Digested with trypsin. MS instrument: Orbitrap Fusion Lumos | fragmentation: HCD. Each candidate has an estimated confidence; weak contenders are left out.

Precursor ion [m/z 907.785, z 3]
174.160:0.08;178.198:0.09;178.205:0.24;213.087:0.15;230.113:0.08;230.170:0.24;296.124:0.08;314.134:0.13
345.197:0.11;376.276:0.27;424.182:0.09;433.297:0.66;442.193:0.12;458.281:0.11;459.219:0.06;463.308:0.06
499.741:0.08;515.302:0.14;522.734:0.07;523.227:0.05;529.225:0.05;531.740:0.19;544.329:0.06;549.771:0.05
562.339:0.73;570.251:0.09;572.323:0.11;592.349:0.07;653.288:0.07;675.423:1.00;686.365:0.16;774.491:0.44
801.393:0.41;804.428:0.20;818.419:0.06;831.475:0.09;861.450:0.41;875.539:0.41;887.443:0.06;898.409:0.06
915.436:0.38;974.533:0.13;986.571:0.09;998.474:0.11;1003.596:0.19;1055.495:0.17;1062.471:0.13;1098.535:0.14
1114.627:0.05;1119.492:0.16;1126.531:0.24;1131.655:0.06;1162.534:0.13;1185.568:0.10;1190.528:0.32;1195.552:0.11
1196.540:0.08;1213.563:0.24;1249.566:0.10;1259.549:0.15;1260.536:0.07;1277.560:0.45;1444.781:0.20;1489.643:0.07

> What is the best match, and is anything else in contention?
#1 [TMT6plex]-DLGGNDNM[Oxidation]GASPDTQQTVIEGK[TMT6plex] [99%]

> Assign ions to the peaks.
376.276 y1; 433.297 y2; 562.339 y3; 675.423 y4; 774.491 y5; 875.539 y6; 1003.596 y7; 1131.655 y8; 1444.781 y11; 345.197 b1; 458.281 b2; 515.302 b3; 572.323 b4; 686.365 b5; 801.393 b6; 915.436 b7; 1062.471 b8; 1119.492 b9; 1190.528 b10; 1277.560 b11; 1489.643 b13; 544.329 y3-H2O; 986.571 y7-NH3; 1114.627 y8-NH3; 898.409 b7-NH3; 998.474 b8-CH4SO; 1055.495 b9-CH4SO; 1126.531 b10-CH4SO; 1213.563 b11-CH4SO; 1259.549 b11-H2O; 1260.536 b11-NH3; 887.443 a7; 1162.534 a10; 1249.566 a11; 213.087 internal PD; 230.113 internal TQ; 296.124 internal PDT-H2O; 314.134 internal PDT; 442.193 internal PDTQ; 459.219 internal TQQT; 570.251 internal PDTQQ; 230.170 whole tag

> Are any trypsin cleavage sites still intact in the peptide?
Missed sites: 0.

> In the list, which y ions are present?
y1, y2, y3, y4, y5, y6, y7, y8 and y11.

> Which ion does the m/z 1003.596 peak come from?
m/z 1003.596 is due to y7, that is, the last 7 residues (QTVIEGK), charge 1+.